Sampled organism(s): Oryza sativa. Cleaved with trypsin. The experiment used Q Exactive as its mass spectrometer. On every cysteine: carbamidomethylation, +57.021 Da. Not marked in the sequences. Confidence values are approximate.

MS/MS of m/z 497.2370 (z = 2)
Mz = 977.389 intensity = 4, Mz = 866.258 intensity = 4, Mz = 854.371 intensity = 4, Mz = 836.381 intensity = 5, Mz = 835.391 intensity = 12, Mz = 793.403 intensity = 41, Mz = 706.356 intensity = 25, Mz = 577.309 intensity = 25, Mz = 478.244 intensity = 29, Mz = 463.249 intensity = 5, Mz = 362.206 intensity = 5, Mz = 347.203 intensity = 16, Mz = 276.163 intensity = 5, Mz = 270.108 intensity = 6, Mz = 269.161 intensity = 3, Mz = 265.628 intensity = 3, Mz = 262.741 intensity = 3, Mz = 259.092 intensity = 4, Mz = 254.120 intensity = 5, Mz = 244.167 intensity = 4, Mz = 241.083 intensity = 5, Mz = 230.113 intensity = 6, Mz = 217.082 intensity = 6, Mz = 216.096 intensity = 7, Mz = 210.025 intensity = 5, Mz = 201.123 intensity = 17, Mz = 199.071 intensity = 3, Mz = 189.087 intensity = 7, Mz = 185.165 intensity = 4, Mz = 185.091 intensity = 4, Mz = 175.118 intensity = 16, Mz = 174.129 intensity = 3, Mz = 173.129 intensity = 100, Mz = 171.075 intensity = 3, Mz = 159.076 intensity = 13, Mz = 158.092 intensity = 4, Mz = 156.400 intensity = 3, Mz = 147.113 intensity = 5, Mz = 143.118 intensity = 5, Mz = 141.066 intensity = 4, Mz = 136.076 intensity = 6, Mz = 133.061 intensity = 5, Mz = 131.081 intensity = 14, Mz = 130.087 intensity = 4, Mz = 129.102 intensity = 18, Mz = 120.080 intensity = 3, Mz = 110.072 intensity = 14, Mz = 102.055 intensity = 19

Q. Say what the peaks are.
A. [(175.12, "y1 +R"), (276.16, "y2 +T"), (347.20, "y3 +A"), (478.24, "y4 +M"), (577.31, "y5 +V"), (706.36, "y6 +E"), (835.39, "y7 +E"), (159.08, "b2 +AS"), (158.09, "y1-17"), (141.07, "b2-18"), (270.11, "b3-18"), (131.08, "a2"), (102.06, "imm(E)")]

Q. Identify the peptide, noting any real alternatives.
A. ASEEVMATR
Probability: 99%

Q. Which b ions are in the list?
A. b2.